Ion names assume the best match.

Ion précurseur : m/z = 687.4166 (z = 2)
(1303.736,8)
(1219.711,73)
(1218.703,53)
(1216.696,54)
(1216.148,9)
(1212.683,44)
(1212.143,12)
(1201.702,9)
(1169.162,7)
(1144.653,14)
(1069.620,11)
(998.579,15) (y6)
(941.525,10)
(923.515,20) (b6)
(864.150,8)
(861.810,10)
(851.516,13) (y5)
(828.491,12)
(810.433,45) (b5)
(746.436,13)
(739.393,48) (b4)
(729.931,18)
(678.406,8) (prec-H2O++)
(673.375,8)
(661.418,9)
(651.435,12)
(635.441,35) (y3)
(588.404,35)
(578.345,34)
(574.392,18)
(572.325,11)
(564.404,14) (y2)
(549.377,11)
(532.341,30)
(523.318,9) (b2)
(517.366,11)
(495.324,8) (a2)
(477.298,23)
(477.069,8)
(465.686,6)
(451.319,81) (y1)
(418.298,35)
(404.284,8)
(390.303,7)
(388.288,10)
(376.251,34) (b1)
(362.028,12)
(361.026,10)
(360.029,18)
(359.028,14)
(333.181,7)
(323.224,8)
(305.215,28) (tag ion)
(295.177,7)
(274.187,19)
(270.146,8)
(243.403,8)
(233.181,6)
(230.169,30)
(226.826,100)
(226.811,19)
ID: [+304.2071]-AFTDAIK[+304.2071] [0.95]
Chemical formula: C51[13C]14H106N10[15N]4O17; Theoretical neutral mass: 1372.8211 Da; Precursor mass error: -1.8 ppm; Share of listed intensity explained: 28%; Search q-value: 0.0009; Order not fixed by the main ion series: T3-D4

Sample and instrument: Digestion: trypsin. Spectrometer: Orbitrap Fusion Lumos.